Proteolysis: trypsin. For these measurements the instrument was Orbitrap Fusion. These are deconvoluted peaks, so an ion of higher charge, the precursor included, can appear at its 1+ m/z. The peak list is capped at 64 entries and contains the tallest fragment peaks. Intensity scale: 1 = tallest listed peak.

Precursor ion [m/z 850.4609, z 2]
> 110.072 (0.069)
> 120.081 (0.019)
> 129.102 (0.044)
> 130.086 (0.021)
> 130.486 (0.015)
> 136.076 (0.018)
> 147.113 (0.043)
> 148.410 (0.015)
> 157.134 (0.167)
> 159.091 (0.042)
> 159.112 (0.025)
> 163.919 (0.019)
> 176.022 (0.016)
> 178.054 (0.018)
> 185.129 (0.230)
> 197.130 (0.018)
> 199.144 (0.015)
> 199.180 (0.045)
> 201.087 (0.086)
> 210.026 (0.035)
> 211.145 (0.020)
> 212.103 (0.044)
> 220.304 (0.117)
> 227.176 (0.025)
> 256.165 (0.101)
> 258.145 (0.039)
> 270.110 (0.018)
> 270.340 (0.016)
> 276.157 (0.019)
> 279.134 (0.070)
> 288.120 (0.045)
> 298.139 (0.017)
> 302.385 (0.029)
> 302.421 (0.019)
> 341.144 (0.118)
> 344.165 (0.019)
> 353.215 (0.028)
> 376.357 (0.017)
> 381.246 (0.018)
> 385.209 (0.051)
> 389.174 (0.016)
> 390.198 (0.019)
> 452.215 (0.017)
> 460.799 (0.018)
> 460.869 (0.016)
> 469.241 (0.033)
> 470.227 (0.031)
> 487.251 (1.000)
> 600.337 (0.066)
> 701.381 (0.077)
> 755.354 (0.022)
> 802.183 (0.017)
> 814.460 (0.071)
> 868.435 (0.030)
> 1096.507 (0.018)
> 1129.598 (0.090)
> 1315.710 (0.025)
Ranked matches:
- ALAESVDSLITIPNEK, probability 0.99
PTMs: none | Chemical formula: C74H126N18O27 | Calculated monoisotopic mass: 1698.9040 Da | Error: +1.9 ppm | Cleavages seen: 11 of 15 | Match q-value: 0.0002 | Residues whose order the peaks leave open: A1-L2, S5-V6, D7-L9
Matched peaks:
- y1-H2O, 129.102
- y1-NH3, 130.086
- y1, 147.113
- a2, 157.134
- b2, 185.129
- internal LI-CO, 199.180
- internal AE, 201.087
- internal IP, 211.145
- internal PN, 212.103
- internal LI, 227.176
- b3, 256.165
- y2-H2O, 258.145
- internal AES-H2O, 270.110
- y2, 276.157
- internal AES, 288.120
- internal PNE, 341.144
- b4, 385.209
- y3, 390.198
- y4-H2O, 469.241
- y4-NH3, 470.227
- y4, 487.251
- y5, 600.337
- y6, 701.381
- b8-H2O, 755.354
- y7, 814.460
- b9-H2O, 868.435
- y10, 1129.598
- y12, 1315.710